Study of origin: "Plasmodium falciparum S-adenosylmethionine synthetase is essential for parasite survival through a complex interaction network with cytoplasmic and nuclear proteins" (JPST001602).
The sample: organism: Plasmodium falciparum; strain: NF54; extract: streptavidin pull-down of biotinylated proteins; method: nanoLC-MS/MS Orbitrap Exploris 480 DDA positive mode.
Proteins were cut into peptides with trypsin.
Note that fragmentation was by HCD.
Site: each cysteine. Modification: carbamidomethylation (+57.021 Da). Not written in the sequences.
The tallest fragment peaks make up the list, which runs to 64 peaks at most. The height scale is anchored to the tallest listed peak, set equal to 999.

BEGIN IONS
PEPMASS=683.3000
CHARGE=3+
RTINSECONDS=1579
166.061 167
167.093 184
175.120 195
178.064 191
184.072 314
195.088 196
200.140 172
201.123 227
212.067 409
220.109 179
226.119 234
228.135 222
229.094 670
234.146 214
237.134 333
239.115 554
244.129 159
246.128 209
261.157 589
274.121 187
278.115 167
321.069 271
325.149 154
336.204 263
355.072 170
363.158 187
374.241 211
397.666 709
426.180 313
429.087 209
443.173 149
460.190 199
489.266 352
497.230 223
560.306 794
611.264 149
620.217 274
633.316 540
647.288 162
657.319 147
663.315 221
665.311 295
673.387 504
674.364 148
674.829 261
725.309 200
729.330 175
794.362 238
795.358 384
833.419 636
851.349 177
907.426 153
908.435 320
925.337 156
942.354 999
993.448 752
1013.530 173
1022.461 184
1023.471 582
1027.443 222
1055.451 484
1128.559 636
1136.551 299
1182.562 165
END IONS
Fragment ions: 261.157 y2 +NK; 374.241 y3 +I; 489.266 y4 +D; 560.306 y5 +A; 673.387 y6 +I; 833.419 y7 +C; 993.448 y8 +C; 497.230 y8^2+; 237.134 b2 +VH; 336.204 b3 +V; 611.264 b5 +CD; 725.309 b6 +N; 363.158 b6^2+; 443.173 b7^2+ +C; 942.354 b8 +G; 1055.451 b9 +L; 244.129 y2-NH3; 925.337 b8-NH3; 1027.443 a9; 460.190 CIAD internal
Best candidate: VHVCDNCGLCCIADINK
Confidence in the match: high
Next best: none
PTMs: only the fixed ones
Molecular formula: C81H134N26O28S4
Share of listed intensity explained: 39%
Bonds covered: 13 of 16
Measured neutral mass: 2046.878 Da
Residues the ladder does not order: V1-H2, C4-D5, N16-K17